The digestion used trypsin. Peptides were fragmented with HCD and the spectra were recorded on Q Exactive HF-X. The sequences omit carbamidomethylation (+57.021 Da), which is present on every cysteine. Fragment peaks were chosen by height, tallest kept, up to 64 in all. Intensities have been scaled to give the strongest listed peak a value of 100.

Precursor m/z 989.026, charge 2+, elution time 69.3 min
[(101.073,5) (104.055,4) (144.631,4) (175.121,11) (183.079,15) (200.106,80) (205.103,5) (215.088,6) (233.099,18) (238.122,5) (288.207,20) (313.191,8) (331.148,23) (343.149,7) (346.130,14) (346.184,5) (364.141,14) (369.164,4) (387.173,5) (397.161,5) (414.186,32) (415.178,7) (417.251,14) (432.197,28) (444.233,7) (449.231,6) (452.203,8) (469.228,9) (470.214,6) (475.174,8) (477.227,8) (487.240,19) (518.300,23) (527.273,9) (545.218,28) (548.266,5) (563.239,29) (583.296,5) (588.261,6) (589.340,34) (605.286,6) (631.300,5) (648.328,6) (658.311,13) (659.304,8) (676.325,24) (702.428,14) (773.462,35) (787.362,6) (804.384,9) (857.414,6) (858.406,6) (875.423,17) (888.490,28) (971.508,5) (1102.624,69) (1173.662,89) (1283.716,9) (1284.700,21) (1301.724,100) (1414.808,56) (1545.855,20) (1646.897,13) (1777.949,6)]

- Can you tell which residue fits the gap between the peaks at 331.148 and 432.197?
  Gap 101.049: threonine (T), residue mass 101.048.

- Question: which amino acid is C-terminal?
  Arginine (R)

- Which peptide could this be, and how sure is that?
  {"AQMTMIQAITDALATELR": "near certain, 99%"}

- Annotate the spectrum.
  101.073 Imm-Q, 104.055 Imm-M, 175.121 y(1), 183.079 b(2)-NH3, 200.106 b(2), 205.103 int. MT-CO, 215.088 int. MT-H2O, 233.099 int. MT, 288.207 y(2), 313.191 int. IQA, 331.148 b(3), 346.130 int. MTM-H2O, 346.184 int. TMI, 364.141 int. MTM, 414.186 b(4)-H2O, 417.251 y(3), 432.197 b(4), 444.233 int. MIQA, 477.227 int. MTMI, 518.300 y(4), 563.239 b(5), 589.340 y(5), 648.328 a(6), 658.311 b(6)-H2O, 659.304 b(6)-NH3, 676.325 b(6), 702.428 y(6), 773.462 y(7), 787.362 b(7)-NH3, 804.384 b(7), 857.414 b(8)-H2O, 875.423 b(8), 888.490 y(8), 1102.624 y(10), 1173.662 y(11), 1283.716 y(12)-H2O, 1284.700 y(12)-NH3, 1301.724 y(12), 1414.808 y(13), 1545.855 y(14), 1646.897 y(15), 1777.949 y(16)

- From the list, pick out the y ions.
  y1, y2, y3, y4, y5, y6, y7, y8, y10, y11, y12, y13, y14, y15 and y16.